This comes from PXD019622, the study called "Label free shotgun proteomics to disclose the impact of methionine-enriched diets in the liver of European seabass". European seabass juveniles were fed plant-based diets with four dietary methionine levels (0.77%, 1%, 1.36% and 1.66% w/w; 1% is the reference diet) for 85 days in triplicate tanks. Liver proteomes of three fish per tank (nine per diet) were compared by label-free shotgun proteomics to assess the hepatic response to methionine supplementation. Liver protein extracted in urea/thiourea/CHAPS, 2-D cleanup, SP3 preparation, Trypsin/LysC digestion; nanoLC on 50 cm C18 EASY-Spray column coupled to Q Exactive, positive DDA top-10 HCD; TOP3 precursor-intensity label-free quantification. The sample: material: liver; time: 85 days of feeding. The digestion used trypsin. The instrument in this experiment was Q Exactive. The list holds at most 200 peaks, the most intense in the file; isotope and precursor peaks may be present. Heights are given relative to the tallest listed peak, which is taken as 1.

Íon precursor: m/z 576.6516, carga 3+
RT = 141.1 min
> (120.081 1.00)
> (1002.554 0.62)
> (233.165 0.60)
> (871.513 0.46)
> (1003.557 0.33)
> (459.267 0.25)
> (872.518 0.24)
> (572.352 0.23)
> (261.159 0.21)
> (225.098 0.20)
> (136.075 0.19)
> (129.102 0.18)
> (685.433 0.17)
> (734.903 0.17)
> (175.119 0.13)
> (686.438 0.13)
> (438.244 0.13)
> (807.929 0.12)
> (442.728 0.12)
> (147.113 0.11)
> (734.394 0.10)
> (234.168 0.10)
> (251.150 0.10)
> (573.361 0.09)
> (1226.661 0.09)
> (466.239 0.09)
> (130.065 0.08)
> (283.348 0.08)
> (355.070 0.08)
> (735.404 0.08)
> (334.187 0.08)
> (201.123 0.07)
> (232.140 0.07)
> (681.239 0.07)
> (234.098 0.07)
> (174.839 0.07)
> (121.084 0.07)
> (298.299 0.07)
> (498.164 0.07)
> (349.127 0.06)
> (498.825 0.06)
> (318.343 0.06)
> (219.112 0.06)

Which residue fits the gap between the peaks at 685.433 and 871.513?
gap=186.080; residue=tryptophan (W); residue mass=186.079

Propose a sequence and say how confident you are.
LFAGLSHMWLLNLGR, 0.99

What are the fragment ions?
175.119 y1 +R; 232.140 y2 +G; 459.267 y4 +NL; 572.352 y5 +L; 685.433 y6 +L; 871.513 y7 +W; 1002.554 y8 +M; 734.394 y13++; 807.929 y14++ +F; 261.159 b2 +LF; 233.165 a2; 201.123 internal LS; 219.112 internal FA; 225.098 internal SH; 120.081 immonium F; 121.084 immonium F M+1; 234.168 a2 M+1; 686.438 y6 M+1; 872.518 y7 M+1; 1003.557 y8 M+1

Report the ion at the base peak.
m/z 120.081 is identified as immonium F, representing the immonium ion of phenylalanine.

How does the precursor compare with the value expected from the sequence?
The calculated m/z equals 576.6520; accordingly, the error equals -0.7 ppm.

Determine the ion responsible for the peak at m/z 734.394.
The ion observed at m/z 734.394 is y13++. It represents the last 13 residues (AGLSHMWLLNLGR), charge 2+.

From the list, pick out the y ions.
y1, y2, y4, y5, y6, y7, y8, y13 and y14.